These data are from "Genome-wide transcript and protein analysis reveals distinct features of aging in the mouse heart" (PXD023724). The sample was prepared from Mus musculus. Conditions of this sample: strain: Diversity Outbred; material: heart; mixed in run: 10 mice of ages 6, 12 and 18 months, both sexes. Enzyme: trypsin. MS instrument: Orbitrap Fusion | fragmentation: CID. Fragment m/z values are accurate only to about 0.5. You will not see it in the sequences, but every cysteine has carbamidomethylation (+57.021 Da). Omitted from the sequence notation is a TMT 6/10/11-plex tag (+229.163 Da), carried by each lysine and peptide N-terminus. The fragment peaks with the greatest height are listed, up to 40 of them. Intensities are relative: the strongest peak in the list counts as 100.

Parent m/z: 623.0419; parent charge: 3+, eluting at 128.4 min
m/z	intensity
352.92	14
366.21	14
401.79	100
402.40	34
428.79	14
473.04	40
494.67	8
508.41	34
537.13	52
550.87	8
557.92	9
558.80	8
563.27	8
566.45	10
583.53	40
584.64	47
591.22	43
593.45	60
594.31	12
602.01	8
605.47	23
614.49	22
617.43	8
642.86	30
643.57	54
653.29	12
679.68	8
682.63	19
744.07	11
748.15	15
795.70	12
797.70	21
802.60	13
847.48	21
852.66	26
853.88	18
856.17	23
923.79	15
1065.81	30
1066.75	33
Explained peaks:
  401.79 b5(2+)
  593.45 b10(2+)
  537.13 b9(2+)
  584.64 b10-H2O(2+)
  591.22 y12(2+)
  473.04 b7(2+)
  583.53 y5
  508.41 b8(2+)
  1065.81 y11
  642.86 b11(2+)
  852.66 y8
  797.70 b14(2+)
  847.48 b15(2+)
  682.63 y6
  748.15 b13(2+)
  923.79 y9
  802.60 b5
  795.70 y7
  566.45 y5-NH3
  617.43 prec-H2O(3+)
Leading candidate: RFGPDAAAGLVPLVVR (confidence 0.99)
Molecular formula: C83[13C]4H144N23[15N]O21
Calculated monoisotopic mass: 1866.1042 Da
Mass error: -0.2 ppm
Explained intensity: 65%
Bond coverage: 10 of 15
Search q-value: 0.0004
Protein: Rab-interacting lysosomal protein (Rilp, Q5ND29)
Protein's organism: Mus musculus
Residues whose order the peaks leave open: R1-P4, P12-L13